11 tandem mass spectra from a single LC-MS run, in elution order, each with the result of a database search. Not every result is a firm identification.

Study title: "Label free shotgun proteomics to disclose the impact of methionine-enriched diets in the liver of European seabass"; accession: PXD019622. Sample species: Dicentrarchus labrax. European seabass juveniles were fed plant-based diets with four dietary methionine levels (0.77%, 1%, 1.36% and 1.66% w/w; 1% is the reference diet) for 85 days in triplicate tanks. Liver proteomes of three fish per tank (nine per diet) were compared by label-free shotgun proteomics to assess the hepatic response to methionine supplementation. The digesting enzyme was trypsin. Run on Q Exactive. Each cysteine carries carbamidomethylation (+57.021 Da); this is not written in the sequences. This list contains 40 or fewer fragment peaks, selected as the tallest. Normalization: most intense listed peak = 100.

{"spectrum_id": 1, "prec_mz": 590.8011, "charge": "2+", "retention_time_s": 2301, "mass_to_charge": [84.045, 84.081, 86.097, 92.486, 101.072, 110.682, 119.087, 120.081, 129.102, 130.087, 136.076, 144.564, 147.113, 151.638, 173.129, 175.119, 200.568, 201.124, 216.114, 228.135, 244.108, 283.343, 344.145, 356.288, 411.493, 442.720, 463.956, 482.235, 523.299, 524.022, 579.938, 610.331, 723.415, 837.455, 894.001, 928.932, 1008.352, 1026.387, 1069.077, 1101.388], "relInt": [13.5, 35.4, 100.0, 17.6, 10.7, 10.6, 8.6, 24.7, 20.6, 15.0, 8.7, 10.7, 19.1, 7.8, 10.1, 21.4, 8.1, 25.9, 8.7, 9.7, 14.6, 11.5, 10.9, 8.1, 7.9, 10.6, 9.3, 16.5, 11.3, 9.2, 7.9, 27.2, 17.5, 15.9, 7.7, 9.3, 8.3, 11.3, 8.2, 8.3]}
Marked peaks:
147.11: y(1) +K
523.30: y(4) +GYR
610.33: y(5) +S
723.42: y(6) +L
837.46: y(7) +N
344.15: b(3) +DDL
129.10: y(1)-H2O
130.09: y(1)-NH3
84.08: imm. K-NH3
86.10: imm. L/I
136.08: imm. Y
ID: DDLNLSGYRK, very strong

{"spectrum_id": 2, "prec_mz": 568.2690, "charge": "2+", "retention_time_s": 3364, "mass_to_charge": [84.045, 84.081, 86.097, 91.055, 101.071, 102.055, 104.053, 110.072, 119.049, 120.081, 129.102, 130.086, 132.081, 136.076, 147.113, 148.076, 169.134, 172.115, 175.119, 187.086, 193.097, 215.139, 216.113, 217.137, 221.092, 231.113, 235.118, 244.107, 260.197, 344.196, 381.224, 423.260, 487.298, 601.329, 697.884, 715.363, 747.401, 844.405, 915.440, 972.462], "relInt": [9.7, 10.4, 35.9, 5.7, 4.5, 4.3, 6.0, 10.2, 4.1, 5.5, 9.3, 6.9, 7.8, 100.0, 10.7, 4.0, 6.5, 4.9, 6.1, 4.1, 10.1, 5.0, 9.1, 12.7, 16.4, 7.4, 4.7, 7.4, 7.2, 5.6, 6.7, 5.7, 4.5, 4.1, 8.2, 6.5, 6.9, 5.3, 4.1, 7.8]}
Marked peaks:
147.11: y(1) +K
260.20: y(2) +L
423.26: y(3) +Y
715.36: y(5) +EY
844.41: y(6) +E
915.44: y(7) +A
972.46: y(8) +G
221.09: b(2) +YG
129.10: y(1)-H2O
130.09: y(1)-NH3
193.10: a(2)
84.05: imm. E-H2O
84.08: imm. K-NH3
86.10: imm. L/I
102.06: imm. E
136.08: imm. Y
ID: YGAEEYYLK, very strong

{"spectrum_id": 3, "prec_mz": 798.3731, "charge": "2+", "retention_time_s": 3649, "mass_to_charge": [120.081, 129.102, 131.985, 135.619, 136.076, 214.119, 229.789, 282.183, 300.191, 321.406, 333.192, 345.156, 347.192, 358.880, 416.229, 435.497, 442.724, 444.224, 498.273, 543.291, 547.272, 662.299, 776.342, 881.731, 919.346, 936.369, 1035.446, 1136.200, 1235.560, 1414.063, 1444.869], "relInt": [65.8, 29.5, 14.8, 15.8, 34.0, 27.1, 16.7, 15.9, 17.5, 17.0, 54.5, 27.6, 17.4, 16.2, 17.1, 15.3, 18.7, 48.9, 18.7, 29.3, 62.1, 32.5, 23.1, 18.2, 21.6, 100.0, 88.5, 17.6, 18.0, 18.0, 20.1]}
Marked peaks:
347.19: y(3) +EAK
547.27: y(5) +AE
662.30: y(6) +D
776.34: y(7) +N
936.37: y(8) +C
1035.45: y(9) +V
1235.56: y(11) +TV
214.12: b(3) +VGG
919.35: y(8)-NH3
444.22: b(5)-H2O
543.29: b(6)-H2O
129.10: a(2)
282.18: int(TVV-H2O)
300.19: int(TVV)
120.08: imm. F
ID: VGGFTVVCNDAEEAK, very strong

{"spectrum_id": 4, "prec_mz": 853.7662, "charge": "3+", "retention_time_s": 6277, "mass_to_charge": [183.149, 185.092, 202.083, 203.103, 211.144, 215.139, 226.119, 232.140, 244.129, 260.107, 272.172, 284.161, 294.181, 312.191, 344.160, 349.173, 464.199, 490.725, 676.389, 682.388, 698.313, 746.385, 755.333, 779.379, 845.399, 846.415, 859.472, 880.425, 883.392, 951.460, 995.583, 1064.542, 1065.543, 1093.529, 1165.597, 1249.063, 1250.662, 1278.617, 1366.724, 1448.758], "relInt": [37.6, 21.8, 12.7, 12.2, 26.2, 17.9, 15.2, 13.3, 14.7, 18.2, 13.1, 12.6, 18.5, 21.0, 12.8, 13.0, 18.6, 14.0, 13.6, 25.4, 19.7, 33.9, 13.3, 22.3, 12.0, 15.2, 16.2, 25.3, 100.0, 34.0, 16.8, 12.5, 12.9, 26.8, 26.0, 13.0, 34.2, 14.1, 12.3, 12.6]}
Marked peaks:
349.17: y(3) +KDS
464.20: y(4) +D
779.38: y(7) +TTL
880.43: y(8) +T
951.46: y(9) +A
1064.54: y(10) +L
1165.60: y(11) +T
260.11: b(2) +MQ
698.31: b(6)
755.33: b(7) +G
883.39: b(8) +Q
490.73: b(9)++ +P
1093.53: b(10) +I
1448.76: y(14)-H2O
183.15: int(PI-CO)
185.09: int(TT-H2O)
203.10: int(TT)
211.14: int(PI)
215.14: int(IT)
226.12: int(QP)
244.13: int(DK)
294.18: int(PIT-H2O)
312.19: int(PIT)
1065.54: y(10) isotope
ID: MQMHGIGQPITTVTLATTTLDKDS, very strong

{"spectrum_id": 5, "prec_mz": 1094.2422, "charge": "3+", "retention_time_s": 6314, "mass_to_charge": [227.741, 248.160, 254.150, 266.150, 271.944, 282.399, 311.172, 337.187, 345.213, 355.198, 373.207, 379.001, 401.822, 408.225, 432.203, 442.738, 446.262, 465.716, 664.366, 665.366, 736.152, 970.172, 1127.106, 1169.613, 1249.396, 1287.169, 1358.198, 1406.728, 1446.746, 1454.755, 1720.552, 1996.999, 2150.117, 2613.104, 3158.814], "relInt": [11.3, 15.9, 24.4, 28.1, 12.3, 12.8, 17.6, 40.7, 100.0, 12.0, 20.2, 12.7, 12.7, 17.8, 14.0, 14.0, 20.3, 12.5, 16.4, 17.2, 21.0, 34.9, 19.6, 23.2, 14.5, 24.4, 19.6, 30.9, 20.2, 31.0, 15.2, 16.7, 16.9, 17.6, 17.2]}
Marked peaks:
248.16: y(2) +TK
345.21: y(3) +P
446.26: y(4) +T
664.37: y(6) +FA
1169.61: y(23)++
1454.76: y(29)++
373.21: b(4)
254.15: b(3)-H2O
355.20: b(4)-H2O
266.15: int(PPA)
311.17: int(PAAA)
337.19: int(PPAA)
408.23: int(PPAAA)
ID: LTGTPPAAAYSPQGLRPGVPAESPAMVFATPTK, weak

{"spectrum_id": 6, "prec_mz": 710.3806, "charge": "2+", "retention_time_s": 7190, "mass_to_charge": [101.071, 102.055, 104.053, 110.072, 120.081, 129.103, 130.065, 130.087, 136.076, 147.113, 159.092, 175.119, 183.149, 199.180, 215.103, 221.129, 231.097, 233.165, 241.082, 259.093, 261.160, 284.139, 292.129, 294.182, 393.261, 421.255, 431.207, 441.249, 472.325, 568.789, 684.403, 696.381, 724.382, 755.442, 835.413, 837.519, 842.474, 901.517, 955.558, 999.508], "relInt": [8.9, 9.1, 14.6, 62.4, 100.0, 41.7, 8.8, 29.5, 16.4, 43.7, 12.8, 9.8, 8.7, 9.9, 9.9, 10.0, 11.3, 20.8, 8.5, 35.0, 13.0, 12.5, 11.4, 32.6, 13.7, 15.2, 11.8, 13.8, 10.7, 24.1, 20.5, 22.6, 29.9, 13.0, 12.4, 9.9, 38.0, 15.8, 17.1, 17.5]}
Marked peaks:
147.11: y(1) +K
294.18: y(2) +F
441.25: y(3) +F
724.38: y(5) +PW
999.51: y(7) +FQ
568.79: y(8)++ +H
421.26: b(4)
696.38: b(6) +FQ
129.10: y(1)-H2O
130.09: y(1)-NH3
835.41: y(6)-NH3
393.26: a(4)
284.14: int(PW)
431.21: int(PWF)
101.07: imm. Q
110.07: imm. H
120.08: imm. F
159.09: imm. W
ID: IGLHFQPWFFK, very strong

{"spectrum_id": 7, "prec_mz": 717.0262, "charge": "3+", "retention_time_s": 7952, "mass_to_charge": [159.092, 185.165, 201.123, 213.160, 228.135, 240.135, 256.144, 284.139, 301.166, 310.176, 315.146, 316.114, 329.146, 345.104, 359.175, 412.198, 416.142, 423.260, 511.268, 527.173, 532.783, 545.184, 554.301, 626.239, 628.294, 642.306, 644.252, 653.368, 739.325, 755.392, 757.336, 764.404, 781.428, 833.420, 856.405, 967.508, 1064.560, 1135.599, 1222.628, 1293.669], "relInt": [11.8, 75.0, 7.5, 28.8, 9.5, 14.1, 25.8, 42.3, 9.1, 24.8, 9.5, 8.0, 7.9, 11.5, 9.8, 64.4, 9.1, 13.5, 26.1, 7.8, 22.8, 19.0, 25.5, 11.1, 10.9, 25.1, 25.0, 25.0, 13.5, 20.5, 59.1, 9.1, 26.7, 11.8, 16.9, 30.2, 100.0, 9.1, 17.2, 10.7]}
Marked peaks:
310.18: y(2) +YK
423.26: y(3) +L
554.30: y(4) +M
653.37: y(5) +V
781.43: y(6) +Q
967.51: y(7) +W
1064.56: y(8) +P
532.78: y(8)++
1135.60: y(9) +A
1222.63: y(10) +S
1293.67: y(11) +A
213.16: b(2) +IV
628.29: b(7)
757.34: b(8) +E
856.41: b(9) +V
764.40: y(6)-NH3
739.33: b(8)-H2O
185.17: a(2)
228.14: int(QV)
256.14: int(PW-CO)
284.14: int(PW)
315.15: int(WQ)
316.11: int(DAE)
329.15: int(VGGD)
345.10: int(GGDD)
359.18: int(QVM)
412.20: int(PWQ)
511.27: int(PWQV)
642.31: int(PWQVM)
755.39: int(PWQVML)
159.09: imm. W
ID: IVGGDDAEVASAPWQVMLYK, very strong

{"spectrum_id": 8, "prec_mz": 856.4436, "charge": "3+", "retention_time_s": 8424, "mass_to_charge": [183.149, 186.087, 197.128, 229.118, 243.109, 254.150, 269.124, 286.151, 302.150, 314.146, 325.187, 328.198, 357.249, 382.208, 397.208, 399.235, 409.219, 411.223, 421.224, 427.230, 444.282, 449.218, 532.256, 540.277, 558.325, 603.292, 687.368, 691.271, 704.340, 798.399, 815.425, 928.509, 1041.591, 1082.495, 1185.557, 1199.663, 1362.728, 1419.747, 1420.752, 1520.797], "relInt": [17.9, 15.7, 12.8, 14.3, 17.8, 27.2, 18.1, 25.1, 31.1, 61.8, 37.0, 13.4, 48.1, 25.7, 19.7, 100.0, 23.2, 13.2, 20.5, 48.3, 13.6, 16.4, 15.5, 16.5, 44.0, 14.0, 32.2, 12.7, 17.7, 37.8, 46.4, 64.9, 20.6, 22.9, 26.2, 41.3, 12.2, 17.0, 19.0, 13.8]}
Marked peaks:
357.25: y(3) +PIK
444.28: y(4) +S
558.33: y(6) +GG
687.37: y(7) +E
815.43: y(8) +Q
928.51: y(9) +I
1041.59: y(10) +L
1199.66: y(12) +GT
1362.73: y(13) +Y
1419.75: y(14) +G
1520.80: y(15) +T
186.09: b(3) +AGG
314.15: b(5) +AG
427.23: b(6) +I
798.40: y(8)-NH3
409.22: b(6)-H2O
286.15: a(5)
399.24: a(6)
243.11: int(GGAG)
302.15: int(PGF)
325.19: int(GIPG)
449.22: int(PGFF)
1420.75: y(14) isotope
ID: AGGAGIPGFFTATGYGTLIQEGGSPIK, very strong

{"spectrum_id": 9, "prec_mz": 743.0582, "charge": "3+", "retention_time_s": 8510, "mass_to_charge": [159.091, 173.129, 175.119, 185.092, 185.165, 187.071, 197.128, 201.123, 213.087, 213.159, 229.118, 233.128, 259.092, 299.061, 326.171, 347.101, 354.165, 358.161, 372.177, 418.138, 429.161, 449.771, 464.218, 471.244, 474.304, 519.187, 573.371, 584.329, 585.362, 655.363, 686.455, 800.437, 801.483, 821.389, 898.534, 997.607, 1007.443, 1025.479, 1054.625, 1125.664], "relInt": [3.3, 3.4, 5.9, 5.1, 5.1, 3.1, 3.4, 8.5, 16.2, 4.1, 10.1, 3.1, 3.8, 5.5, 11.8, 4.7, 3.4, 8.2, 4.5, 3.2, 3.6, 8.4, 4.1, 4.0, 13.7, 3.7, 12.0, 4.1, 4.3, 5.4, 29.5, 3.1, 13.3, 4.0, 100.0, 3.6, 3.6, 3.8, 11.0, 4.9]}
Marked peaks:
175.12: y(1) +R
474.30: y(4) +SVL
573.37: y(5) +V
686.46: y(6) +L
801.48: y(7) +D
898.53: y(8) +P
449.77: y(8)++
997.61: y(9) +V
1054.63: y(10) +G
1125.66: y(11) +A
229.12: b(2) +VE
358.16: b(3) +E
471.24: b(4) +L
584.33: b(5) +L
655.36: b(6) +A
201.12: a(2)
185.09: int(PD-CO)
185.17: int(LV-CO)
187.07: int(GE)
197.13: int(VP)
213.09: int(PD)
213.16: int(LV)
259.09: int(EE)
326.17: int(PDL)
347.10: int(CGE)
354.17: int(EEL-H2O)
372.18: int(EEL)
418.14: int(CGEA)
ID: VEELLATCGEAGVPDLVSVLR, very strong

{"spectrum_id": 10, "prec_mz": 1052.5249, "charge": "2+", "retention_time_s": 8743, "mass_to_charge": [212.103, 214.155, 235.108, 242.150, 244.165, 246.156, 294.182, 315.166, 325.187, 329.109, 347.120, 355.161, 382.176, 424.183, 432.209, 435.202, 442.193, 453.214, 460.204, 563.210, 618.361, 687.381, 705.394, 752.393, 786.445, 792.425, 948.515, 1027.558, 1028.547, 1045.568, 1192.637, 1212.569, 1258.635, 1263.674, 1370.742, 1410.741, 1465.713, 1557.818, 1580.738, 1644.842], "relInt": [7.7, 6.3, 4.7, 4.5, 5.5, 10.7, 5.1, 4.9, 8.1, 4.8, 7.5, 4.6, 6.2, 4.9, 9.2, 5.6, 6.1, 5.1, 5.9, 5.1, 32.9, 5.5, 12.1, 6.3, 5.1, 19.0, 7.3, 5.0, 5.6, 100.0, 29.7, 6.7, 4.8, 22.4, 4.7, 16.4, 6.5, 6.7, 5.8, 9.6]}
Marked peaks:
294.18: y(2) +FK
618.36: y(5) +PNL
705.39: y(6) +S
792.43: y(7) +S
948.52: y(9) +GV
1045.57: y(10) +P
1192.64: y(11) +F
1263.67: y(12) +A
1410.74: y(13) +F
1557.82: y(14) +F
1644.84: y(15) +S
347.12: b(4)
460.20: b(5) +L
687.38: y(6)-H2O
1027.56: y(10)-H2O
1028.55: y(10)-NH3
329.11: b(4)-H2O
442.19: b(5)-H2O
432.21: a(5)
212.10: int(PN)
235.11: int(SF)
325.19: int(PNL)
382.18: int(SFF)
453.21: int(SFFA)
ID: SSDGLSFFAFPGVSSPNLFK, very strong

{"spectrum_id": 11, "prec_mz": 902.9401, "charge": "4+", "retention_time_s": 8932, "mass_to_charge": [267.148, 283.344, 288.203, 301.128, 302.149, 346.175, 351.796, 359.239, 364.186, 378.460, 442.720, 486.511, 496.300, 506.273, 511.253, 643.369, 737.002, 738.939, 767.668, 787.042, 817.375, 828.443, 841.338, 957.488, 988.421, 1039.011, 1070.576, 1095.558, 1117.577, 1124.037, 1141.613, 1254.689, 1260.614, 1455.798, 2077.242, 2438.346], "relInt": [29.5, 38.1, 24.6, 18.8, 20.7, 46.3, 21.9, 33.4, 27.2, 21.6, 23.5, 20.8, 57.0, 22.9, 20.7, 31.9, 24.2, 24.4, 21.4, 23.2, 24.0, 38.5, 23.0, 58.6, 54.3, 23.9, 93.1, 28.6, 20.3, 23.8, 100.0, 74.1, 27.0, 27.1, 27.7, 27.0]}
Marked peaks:
288.20: y(2) +IR
359.24: y(3) +A
496.30: y(4) +H
643.37: y(5) +F
828.44: y(7) +NA
957.49: y(8) +E
1070.58: y(9) +L
1141.61: y(10) +A
1254.69: y(11) +L
364.19: b(3) +LSY
511.25: b(4) +F
346.18: b(3)-H2O
ID: LSYFFDFSGPSTAIDTACSSSLLALENAFHAIR, strong